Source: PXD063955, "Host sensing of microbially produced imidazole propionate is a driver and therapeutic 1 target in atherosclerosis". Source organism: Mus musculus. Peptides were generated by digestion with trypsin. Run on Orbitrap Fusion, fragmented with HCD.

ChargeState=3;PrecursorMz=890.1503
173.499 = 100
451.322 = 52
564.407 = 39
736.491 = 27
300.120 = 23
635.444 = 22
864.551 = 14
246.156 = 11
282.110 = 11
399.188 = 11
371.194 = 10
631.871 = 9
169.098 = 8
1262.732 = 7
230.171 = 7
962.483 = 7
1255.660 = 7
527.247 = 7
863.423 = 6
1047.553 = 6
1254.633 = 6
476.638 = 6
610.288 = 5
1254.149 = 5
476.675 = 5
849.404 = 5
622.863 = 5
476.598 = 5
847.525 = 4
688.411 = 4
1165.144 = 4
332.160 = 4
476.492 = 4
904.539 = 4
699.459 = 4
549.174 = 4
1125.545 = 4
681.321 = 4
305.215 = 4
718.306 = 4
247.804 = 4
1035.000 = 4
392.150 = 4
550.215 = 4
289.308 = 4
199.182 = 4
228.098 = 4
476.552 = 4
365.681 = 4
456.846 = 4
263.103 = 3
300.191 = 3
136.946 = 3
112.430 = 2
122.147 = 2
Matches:
- LLSSAFDEVYPALPSDVQTAIK(tmtpro) - 90%
Calculated mass: 2667.4332 Da
Precursor error: -1.5 ppm
Share of listed intensity explained: 51%
Bonds covered: 10 of 21
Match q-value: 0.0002
Organism: Mus musculus
Ions assigned: 199.182 = a2, 282.110 = internal PSD-H2O, 300.120 = internal PSD, 305.215 = whole tag, 332.160 = internal YPA, 392.150 = internal FDE, 399.188 = internal PSDV, 451.322 = y1, 527.247 = internal PSDVQ, 564.407 = y2, 622.863 = y9-H2O^2, 631.871 = y9^2, 635.444 = y3, 688.411 = y10^2, 736.491 = y4, 847.525 = y5-NH3, 863.423 = b8, 864.551 = y5, 962.483 = b9, 1125.545 = b10, 1262.732 = y9